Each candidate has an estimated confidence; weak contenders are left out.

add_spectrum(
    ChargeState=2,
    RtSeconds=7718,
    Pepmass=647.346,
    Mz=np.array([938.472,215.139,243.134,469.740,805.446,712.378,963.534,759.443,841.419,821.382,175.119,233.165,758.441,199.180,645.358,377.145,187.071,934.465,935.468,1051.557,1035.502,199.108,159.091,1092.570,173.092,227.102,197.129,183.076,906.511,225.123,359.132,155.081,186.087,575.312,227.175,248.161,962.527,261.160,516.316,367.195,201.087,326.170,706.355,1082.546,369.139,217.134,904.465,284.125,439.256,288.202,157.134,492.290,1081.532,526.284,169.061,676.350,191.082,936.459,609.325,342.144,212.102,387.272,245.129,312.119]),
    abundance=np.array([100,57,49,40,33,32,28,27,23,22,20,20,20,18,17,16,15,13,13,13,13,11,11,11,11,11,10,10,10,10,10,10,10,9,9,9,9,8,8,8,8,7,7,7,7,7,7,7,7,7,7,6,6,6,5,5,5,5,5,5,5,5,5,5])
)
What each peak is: y1 +R = 175.119, y2 +L = 288.202, y4 +GF = 492.290, y6 +GY = 712.378, y7 +E = 841.419, y8 +P = 938.472, y8 2+ = 469.740, y9 +L = 1051.557, y9 2+ = 526.284, b2 +EI = 243.134, b2-H2O = 225.123, a2 = 215.139, internal PEG = 284.125
First choice: EILPEGYGFLR
Confidence in the match: very strong, 99%
Other possibilities: none close
Chemical formula: C61H92N14O17; Calculated mass: 1292.6765 Da; Share of listed intensity explained: 40%; Bonds covered: 7 of 10; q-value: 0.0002; Protein match: Transcription termination factor Rho (rho, O67031); Position in protein: 73-83; Measured neutral mass: 1292.677 Da; Peptide ends: one end was not made by the enzyme

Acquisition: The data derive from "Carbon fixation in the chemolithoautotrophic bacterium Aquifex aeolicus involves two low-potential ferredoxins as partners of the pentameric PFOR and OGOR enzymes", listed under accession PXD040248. Taxonomy: Aquifex aeolicus. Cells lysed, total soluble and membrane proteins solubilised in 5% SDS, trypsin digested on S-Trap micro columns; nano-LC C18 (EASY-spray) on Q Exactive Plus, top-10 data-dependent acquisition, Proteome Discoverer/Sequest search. Experimental condition: strain: VF5; material: cells; medium: SME mineral medium with thiosulfate under H2/CO2; time: late exponential phase; extract: total protein extract (5% SDS), S-Trap digestion. Digestion: trypsin. The data were collected using HCD fragmentation.